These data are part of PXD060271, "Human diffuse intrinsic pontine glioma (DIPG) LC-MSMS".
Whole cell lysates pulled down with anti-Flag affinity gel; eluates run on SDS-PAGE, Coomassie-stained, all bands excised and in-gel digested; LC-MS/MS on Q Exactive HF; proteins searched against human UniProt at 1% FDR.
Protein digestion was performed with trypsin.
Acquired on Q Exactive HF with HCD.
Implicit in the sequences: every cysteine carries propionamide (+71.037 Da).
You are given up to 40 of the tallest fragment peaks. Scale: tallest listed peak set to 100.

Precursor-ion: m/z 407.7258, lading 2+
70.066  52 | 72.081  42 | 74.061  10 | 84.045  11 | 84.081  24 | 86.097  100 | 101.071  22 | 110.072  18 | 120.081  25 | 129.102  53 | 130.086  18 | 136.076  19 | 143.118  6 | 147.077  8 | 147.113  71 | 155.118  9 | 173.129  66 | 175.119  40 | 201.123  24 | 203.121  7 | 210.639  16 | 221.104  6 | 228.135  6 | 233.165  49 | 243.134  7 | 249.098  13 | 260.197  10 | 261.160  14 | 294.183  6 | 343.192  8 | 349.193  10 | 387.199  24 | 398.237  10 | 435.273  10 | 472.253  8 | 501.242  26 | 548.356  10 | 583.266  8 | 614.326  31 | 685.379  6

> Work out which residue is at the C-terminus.
Arginine (R)

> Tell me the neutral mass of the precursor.
The calculation (m/z − 1.00728) × 2 returns 813.437 Da.

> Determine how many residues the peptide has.
7 residues long.

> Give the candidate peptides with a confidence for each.
1. SLINPDR	probable

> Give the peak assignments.
| m/z | ion |
|---|---|
| 70.066 | imm(P) |
| 86.097 | imm(L/I) |
| 173.129 | a2 |
| 175.119 | y1 |
| 201.123 | b2 |
| 228.135 | internal-IN |
| 387.199 | y3 |
| 501.242 | y4 |
| 614.326 | y5 |